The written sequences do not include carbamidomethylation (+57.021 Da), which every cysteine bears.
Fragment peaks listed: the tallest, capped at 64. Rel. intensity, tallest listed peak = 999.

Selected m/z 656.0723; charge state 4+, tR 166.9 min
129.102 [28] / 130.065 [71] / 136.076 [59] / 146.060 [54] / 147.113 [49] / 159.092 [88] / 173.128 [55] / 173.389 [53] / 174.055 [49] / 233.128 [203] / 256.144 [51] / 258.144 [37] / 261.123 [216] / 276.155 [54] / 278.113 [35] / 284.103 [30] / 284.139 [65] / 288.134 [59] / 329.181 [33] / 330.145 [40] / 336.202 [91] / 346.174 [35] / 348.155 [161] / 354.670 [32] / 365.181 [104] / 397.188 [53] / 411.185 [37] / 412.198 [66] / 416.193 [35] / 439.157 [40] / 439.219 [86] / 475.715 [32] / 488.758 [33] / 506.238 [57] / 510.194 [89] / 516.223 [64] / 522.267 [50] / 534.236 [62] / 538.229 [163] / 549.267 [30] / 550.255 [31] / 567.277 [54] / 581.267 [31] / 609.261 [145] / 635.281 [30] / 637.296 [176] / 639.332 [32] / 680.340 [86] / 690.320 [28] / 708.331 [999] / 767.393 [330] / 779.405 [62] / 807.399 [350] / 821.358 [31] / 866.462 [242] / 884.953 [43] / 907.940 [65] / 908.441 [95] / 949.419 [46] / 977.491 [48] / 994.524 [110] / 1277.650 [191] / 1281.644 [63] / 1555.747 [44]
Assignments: 147.113 -> y1 +K; 276.155 -> y2 +E; 439.219 -> y3 +Y; 567.277 -> y4 +Q; 284.139 -> y4(2+); 767.393 -> y6 +SL; 866.462 -> y7 +V; 994.524 -> y8 +Q; 1277.650 -> y10 +PW; 639.332 -> y10(2+); 907.940 -> y14(2+); 336.202 -> b3 +VVH; 522.267 -> b5 +GE; 637.296 -> b6 +D; 708.331 -> b7 +A; 354.670 -> b7(2+); 807.399 -> b8 +V; 129.102 -> y1-H2O; 258.144 -> y2-H2O; 549.267 -> y4-H2O; 550.255 -> y4-NH3; 977.491 -> y8-NH3; 488.758 -> y8-H2O(2+); 690.320 -> b7-H2O; 680.340 -> a7; 779.405 -> a8; 233.128 -> internal PY-CO; 261.123 -> internal PY; 278.113 -> internal SW[Trp->Kynurenin]; 288.134 -> internal W[Trp->Kynurenin]P; 329.181 -> internal SLQ; 330.145 -> internal PYS-H2O; 348.155 -> internal PYS; 412.198 -> internal PWQ; 439.157 -> internal HGED; 538.229 -> internal PYSW[Trp->Kynurenin]; 635.281 -> internal PYSW[Trp->Kynurenin]P; 821.358 -> internal PYSW[Trp->Kynurenin]PW; 136.076 -> immonium Y; 159.092 -> immonium W; 908.441 -> y14(2+) 13C
Top hit: VVHGEDAVPYSW[Trp->Kynurenin]PWQVSLQYEK (leaning)

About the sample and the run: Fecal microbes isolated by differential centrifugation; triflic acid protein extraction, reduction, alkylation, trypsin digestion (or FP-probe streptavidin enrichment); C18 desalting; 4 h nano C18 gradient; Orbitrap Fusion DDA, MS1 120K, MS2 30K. Recorded for this sample: organism: human gut microbiota; material: fecal microbes (stool). The digesting enzyme was trypsin. MS instrument: Orbitrap Fusion | fragmentation: HCD.